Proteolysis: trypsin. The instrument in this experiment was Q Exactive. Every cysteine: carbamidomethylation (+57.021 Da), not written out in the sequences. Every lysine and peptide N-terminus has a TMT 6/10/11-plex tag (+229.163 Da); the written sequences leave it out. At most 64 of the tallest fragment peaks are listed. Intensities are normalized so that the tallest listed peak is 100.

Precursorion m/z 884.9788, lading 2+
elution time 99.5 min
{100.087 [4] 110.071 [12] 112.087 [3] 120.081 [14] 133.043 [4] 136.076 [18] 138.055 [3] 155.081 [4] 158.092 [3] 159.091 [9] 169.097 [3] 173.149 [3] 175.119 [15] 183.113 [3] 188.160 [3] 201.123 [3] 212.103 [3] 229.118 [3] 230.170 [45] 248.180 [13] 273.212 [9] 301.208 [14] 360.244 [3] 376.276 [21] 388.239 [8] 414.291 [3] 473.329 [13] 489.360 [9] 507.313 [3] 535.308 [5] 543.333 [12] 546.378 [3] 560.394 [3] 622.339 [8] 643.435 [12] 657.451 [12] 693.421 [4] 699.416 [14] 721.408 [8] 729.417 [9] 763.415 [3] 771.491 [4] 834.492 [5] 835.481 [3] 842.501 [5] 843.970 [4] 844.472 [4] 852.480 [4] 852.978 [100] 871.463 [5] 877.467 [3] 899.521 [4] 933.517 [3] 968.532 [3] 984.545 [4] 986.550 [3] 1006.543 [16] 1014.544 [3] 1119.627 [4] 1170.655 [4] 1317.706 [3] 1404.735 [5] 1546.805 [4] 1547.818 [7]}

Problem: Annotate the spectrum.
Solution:
ion	m/z
y1	175.119
y7	763.415
b1	301.208
b2	388.239
b3	535.308
b4	622.339
b5	721.408
b6	834.492
b8	1006.543
b9	1119.627
y1-NH3	158.092
y7-CH4SO	699.416
y9-CH4SO	871.463
y10-CH4SO	984.545
y12-CH4SO	1170.655
a1	273.212
a2	360.244
a3	507.313
prec-CH4SO^2+	852.978
imm. R-NH3	112.087
imm. F	120.081
whole tag	230.170

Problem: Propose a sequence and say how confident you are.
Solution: ASFSVLGDILGSAM(+15.99)R
Posterior probability: 99%

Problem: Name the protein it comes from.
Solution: Alpha-2-macroglobulin (A2M, Q7SIH1), residues 983 to 997.

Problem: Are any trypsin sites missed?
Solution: No.

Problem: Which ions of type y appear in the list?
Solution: y1 and y7.

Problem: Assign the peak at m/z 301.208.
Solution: Ion b1 is the peak at m/z 301.208: the first residue (A), charge 1+.